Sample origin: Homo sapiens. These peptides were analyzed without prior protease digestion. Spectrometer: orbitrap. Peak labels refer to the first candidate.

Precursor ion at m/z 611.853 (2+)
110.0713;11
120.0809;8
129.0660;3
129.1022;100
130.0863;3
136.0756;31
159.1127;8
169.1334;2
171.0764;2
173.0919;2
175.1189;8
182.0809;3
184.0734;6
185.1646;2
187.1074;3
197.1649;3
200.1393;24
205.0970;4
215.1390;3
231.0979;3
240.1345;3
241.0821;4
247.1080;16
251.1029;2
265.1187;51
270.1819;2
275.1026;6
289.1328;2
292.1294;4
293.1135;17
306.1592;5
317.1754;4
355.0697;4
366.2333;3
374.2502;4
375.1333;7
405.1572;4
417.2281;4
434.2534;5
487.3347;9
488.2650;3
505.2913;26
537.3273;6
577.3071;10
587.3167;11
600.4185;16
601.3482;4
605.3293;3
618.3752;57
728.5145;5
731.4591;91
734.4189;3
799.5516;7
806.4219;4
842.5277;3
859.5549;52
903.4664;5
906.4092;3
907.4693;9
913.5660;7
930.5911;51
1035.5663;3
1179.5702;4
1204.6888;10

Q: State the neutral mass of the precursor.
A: In daltons, 1221.691, from (m/z − 1.00728) × 2.

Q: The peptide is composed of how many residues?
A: The peptide has 10 residues.

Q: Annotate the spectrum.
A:
m/z 306.1592: y2
m/z 434.2534: y3
m/z 505.2913: y4
m/z 618.3752: y5
m/z 731.4591: y6
m/z 366.2333: y6²⁺
m/z 859.5549: y7
m/z 930.5911: y8
m/z 293.1135: b2
m/z 605.3293: b5
m/z 537.3273: b9²⁺
m/z 289.1328: y2-NH3
m/z 417.2281: y3-NH3
m/z 488.2650: y4-NH3
m/z 601.3482: y5-NH3
m/z 842.5277: y7-NH3
m/z 913.5660: y8-NH3
m/z 275.1026: b2-H2O
m/z 587.3167: b5-H2O
m/z 265.1187: a2
m/z 200.1393: internal AK
m/z 136.0756: imm(Y)

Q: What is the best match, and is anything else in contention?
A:
1. EYAKLLAKRM (almost certain, 99%)